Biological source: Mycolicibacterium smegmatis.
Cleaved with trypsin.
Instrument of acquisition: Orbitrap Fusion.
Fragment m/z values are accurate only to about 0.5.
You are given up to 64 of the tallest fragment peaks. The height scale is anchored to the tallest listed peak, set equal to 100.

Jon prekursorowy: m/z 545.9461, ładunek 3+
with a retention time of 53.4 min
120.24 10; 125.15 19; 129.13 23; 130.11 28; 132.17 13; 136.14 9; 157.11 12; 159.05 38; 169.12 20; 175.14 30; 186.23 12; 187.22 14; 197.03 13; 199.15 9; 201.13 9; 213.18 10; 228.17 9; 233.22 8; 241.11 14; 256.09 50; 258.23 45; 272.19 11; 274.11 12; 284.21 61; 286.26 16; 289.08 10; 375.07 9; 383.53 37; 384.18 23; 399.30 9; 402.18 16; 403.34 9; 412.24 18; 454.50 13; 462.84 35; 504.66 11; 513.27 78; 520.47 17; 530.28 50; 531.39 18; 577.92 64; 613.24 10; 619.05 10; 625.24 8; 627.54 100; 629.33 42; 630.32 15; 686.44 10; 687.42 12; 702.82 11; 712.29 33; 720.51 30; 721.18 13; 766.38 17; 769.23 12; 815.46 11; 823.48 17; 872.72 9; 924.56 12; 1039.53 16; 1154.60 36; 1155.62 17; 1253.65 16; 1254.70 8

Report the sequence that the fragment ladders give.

Precursor (3+) at m/z 545.9461: neutral mass 1634.816 Da.

In the y series, reading runs from the C-terminus and begins at water plus a proton (19.018):
y1 175.14: +156.12 = R
y2 289.08: +113.94 = N
y3 402.18: +113.10 = L/I
y4 530.28: +128.10 = K/Q
y5 629.33: +99.05 = V
y6 766.38: +137.05 = H
y7 823.48: +57.10 = G
y8 924.56: +101.08 = T
y9 1039.53: +114.97 = D
y10 1154.60: +115.07 = D
y11 1253.65: +99.05 = V
Difference between MH+ and the last y ion: 382.17 = a gap, not read here

b ladder, starting at 1.007 for a proton, read from the N-terminus:
b2 197.03: +196.02 = a gap, perhaps P + V
b(n) 712.29: +515.26 = a gap, not read here

From b 197.03, y 1253.65 and the neutral mass: 186.15 = W

Partial sequence: [gap 196.02]WVDDTGHV(K/Q)LNR. Each L may be isoleucine.

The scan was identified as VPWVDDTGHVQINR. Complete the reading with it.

- VP: calculated 196.121, observed 196.02
Whole peptide: calculated 1634.817 Da, measured 1634.816.

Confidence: 0.99
Explained peaks:
y1-H2O 157.11
immonium W 159.05
a2 169.12
y1 175.14
b2 197.03
y2 289.08
y3-H2O or y6(2+) 384.18
y3 402.18
y7(2+) 412.24
y8(2+) 462.84
y13(3+) or y4-NH3 513.27
y9(2+) 520.47
y4 530.28
y4 isotope 531.39
y10(2+) 577.92
y11(2+) 627.54
y5 629.33
y5 isotope 630.32
b6 712.29
y12(2+) 720.51
y6 766.38
y7 823.48
y8 924.56
y9 1039.53
y10 1154.60
y10 isotope 1155.62
y11 1253.65
y11 isotope 1254.70